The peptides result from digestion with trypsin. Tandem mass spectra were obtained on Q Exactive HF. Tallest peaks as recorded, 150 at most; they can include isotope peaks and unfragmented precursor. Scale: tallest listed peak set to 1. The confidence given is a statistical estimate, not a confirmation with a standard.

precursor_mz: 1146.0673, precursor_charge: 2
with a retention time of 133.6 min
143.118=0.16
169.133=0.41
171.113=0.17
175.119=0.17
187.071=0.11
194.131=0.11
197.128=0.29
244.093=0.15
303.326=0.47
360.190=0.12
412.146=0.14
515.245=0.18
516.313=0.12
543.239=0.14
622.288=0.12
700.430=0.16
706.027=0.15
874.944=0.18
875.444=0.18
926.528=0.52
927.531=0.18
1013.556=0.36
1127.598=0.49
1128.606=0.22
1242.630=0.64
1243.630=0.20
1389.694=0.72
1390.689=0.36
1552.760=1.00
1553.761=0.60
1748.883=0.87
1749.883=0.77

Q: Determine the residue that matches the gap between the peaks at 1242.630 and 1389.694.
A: A gap of 147.064 fits phenylalanine (F), residue mass 147.068.

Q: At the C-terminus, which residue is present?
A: The residue is arginine (R).

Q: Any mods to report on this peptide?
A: None to report.

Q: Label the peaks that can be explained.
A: a2 at 143.118; int PV-CO at 169.133; b2 at 171.113; y1 at 175.119; int EG at 187.071; int PV at 197.128; int EGG at 244.093; int PVY at 360.190; a6 at 515.245; y4 at 516.313; b6 at 543.239; b7-H2O at 622.288; y6 at 700.430; y15 2+ at 874.944; y15 2+ isotope at 875.444; y8 at 926.528; y8 isotope at 927.531; y9 at 1013.556; y10 at 1127.598; y10 isotope at 1128.606; y11 at 1242.630; y11 isotope at 1243.630; y12 at 1389.694; y12 isotope at 1390.689; y13 at 1552.760; y13 isotope at 1553.761; y15 at 1748.883; y15 isotope at 1749.883

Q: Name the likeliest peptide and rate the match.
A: GIEGGEPVYFDNSPEALEVIR, 99%

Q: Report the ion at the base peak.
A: The peak at m/z 1552.760 is the ion y13, which here means the last 13 residues (YFDNSPEALEVIR), charge 1+.

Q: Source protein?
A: Threonine--tRNA ligase (thrS, B9L5U7, Nautilia profundicola), residues 24 to 44.